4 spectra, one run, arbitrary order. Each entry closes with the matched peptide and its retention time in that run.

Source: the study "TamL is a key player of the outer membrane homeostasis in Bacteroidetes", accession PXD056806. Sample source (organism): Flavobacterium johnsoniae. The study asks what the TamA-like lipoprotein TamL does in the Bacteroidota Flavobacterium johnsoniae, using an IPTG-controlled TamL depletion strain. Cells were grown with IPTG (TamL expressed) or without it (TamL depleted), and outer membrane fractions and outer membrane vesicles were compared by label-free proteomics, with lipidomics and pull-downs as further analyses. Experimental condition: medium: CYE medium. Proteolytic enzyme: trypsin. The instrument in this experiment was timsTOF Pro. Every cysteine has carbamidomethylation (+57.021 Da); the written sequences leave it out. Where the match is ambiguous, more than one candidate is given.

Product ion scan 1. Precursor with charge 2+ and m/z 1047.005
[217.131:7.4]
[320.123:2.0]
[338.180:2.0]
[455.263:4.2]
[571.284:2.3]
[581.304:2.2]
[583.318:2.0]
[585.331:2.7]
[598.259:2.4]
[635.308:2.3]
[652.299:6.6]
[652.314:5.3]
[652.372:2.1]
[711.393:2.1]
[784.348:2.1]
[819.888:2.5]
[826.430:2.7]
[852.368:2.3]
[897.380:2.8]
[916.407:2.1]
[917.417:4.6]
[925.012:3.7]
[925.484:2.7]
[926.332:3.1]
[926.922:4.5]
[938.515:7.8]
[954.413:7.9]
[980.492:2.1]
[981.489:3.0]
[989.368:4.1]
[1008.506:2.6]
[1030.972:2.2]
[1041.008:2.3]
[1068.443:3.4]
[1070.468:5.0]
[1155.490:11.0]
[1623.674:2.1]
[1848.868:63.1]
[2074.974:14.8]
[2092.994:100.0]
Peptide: MLPIQQNLSNGNMEANYR (99%)
Marked peaks:
y2 +YR 338.180
y5 +EAN 652.299
y7 +NM 897.380
y8 +G 954.413
y9 +N 1068.443
y10 +S 1155.490
y16 1848.868
y17²⁺ +L 981.489
b4 455.263
b5 +Q 583.318
b6 +Q 711.393
b8 +NL 938.515
y16-NH3²⁺ 916.407
b9-NH3 1008.506
parent 2092.994
int PIQQN 581.304
Retention time: 60.3 min

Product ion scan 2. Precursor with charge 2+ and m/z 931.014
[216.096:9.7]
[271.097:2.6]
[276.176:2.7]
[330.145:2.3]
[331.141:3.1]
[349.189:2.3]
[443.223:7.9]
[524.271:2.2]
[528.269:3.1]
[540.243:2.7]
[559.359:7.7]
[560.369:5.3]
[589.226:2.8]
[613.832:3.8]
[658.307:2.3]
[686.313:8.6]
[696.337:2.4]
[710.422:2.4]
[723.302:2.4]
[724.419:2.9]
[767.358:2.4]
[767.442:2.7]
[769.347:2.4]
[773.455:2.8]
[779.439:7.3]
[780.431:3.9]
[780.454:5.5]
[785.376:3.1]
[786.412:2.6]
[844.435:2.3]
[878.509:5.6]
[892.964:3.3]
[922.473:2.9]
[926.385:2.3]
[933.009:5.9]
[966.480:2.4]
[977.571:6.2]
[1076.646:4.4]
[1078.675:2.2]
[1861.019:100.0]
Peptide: SQNLNEVVVVGYGVQKK (99%)
Marked peaks:
y5 559.359
y7 +GY 779.439
y8 +V 878.509
y9 +V 977.571
y10 +V 1076.646
b2 +SQ 216.096
b3 +N 330.145
b4 +L 443.223
b6 +NE 686.313
b7 +V 785.376
b5-NH3 540.243
b7-H2O 767.358
b9-NH3 966.480
parent 1861.019
Retention time: 59.4 min

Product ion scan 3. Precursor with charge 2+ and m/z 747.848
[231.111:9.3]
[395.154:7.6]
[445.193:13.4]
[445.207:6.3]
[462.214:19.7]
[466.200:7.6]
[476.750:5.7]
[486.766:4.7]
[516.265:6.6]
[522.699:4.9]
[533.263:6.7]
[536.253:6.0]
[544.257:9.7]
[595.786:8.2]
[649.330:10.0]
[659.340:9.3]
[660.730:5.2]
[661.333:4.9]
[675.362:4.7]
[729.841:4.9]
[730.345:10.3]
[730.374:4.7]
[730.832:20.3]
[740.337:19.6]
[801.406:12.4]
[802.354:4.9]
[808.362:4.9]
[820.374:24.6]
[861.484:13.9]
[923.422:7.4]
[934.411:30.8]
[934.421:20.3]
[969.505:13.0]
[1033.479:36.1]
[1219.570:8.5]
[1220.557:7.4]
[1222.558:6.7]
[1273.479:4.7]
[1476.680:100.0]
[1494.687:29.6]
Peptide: QFWVNATDADAEK (99%)
Marked peaks:
y5 533.263
y8 +ATD 820.374
y9 +N 934.411
y11 +WV 1219.570
b3 +QFW 462.214
b9 1033.479
y8-H2O 802.354
b3-NH3 445.193
b4-NH3 544.257
parent 1494.687
Retention time: 51.3 min

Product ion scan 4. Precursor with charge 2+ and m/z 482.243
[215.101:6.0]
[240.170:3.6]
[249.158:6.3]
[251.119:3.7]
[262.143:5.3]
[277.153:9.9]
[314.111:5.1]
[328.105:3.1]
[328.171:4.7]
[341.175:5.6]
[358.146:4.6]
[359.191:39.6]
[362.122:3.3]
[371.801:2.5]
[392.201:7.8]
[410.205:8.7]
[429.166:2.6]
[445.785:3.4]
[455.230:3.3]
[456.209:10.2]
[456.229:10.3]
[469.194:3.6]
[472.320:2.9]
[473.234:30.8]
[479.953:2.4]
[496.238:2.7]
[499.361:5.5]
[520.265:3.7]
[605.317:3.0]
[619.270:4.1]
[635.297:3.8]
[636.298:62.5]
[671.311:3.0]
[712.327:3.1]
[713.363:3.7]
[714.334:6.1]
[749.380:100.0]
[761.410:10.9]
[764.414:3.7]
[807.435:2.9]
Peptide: DVLYNPDK (99%)
Marked peaks:
y2 +DK 262.143
y3 +P 359.191
y4 +N 473.234
y5 +Y 636.298
y6 +L 749.380
b2 +DV 215.101
y4-H2O 455.230
y4-NH3 456.209
y5-NH3 619.270
int LY-CO 249.158
int LY 277.153
Retention time: 27.7 min